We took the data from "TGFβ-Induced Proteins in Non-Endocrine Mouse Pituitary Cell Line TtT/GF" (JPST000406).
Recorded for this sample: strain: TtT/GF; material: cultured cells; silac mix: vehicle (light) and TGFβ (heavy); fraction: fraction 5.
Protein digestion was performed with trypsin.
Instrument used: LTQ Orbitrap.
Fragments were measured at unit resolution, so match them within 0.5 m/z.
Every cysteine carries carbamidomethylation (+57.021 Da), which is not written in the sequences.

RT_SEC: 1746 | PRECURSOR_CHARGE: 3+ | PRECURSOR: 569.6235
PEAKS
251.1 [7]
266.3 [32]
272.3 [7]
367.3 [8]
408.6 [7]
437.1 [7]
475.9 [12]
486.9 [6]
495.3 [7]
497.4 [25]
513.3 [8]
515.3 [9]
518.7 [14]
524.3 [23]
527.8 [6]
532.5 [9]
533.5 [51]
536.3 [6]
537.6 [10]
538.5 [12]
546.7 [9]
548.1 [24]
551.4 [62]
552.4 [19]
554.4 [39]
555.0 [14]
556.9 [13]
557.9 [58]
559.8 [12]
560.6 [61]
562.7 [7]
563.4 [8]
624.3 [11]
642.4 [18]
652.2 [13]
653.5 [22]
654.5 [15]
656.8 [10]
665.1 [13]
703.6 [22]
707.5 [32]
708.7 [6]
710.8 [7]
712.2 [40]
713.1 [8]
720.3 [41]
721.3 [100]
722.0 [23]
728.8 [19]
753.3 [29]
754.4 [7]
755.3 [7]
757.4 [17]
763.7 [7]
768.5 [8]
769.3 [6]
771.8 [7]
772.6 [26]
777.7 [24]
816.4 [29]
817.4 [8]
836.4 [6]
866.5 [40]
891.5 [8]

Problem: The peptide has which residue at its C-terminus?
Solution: Lysine, i.e. K.

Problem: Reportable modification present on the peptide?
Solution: Yes, as follows: a heavy SILAC label on K4, a heavy SILAC label on K7 and a heavy SILAC label on K13.

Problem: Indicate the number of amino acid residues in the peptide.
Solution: It contains 13 residues.

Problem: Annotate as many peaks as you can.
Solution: [(266.3, "y2"), (524.3, "y4"), (653.5, "y5"), (816.4, "y6"), (475.9, "y7++"), (533.5, "y8++"), (665.1, "y10++"), (728.8, "y11++"), (772.6, "y12++"), (251.1, "b2"), (513.3, "b4"), (642.4, "b5"), (757.4, "b6"), (891.5, "b7"), (527.8, "b8++"), (656.8, "b10++"), (721.3, "b11++"), (495.3, "b4-H2O"), (817.4, "y6 iso1")]

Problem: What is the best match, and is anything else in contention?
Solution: YSQK[Label:13C(6)]EDK[Label:13C(6)]YEEEIK[Label:13C(6)] (99%)

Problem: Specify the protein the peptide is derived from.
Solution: Tropomyosin alpha-3 chain (Tpm3, P21107), residues 215 to 227; number of other genes with the same peptide: 2.

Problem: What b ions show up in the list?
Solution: b2, b4, b5, b6, b7, b8, b10 and b11.

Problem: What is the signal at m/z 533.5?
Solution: m/z: 533.5 | Ion: y8++ | Description: the last 8 residues (DKYEEEIK), charge 2+

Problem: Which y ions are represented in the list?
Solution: y2, y4, y5, y6, y7, y8, y10, y11 and y12.